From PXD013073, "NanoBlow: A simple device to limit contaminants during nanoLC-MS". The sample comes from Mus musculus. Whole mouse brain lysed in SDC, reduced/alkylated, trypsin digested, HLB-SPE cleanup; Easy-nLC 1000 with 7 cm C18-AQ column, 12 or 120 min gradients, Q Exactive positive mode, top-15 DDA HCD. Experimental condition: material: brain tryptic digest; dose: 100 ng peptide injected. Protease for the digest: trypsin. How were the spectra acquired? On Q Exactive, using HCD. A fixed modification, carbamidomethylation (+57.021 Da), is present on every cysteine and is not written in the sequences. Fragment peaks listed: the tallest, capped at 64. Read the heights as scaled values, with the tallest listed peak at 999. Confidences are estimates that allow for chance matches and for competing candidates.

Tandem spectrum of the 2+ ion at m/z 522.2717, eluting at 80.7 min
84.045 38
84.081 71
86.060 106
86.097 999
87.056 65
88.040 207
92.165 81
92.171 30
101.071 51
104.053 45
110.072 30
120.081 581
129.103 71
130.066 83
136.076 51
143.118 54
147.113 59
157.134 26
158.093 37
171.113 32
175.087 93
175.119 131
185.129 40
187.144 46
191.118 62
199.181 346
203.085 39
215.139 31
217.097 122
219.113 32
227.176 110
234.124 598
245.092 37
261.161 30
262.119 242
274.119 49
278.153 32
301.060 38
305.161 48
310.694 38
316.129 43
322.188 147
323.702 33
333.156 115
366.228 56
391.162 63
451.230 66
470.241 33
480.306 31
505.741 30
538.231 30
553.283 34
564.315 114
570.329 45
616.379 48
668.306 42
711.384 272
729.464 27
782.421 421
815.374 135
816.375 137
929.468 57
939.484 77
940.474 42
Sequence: NFAFLEFR, probability 99%
Mods: none; Calculated mass: 1042.5236 Da; Bond coverage: 6 of 7; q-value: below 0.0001; Protein: Splicing factor U2AF 65 kDa subunit (U2af2, P26369); Organism: Mus musculus; Neutral mass: 1042.529 Da
Fragment annotation: 84.045 imm. E-H2O; 86.097 imm. L/I; 87.056 a1; 120.081 imm. F; 158.093 y1-NH3; 175.119 y1; 191.118 int FA-CO; 219.113 int FA; 234.124 a2; 245.092 b2-NH3; 261.161 int FL; 262.119 b2; 305.161 a3; 316.129 b3-NH3; 322.188 y2; 333.156 b3; 451.230 y3; 564.315 y4; 711.384 y5; 782.421 y6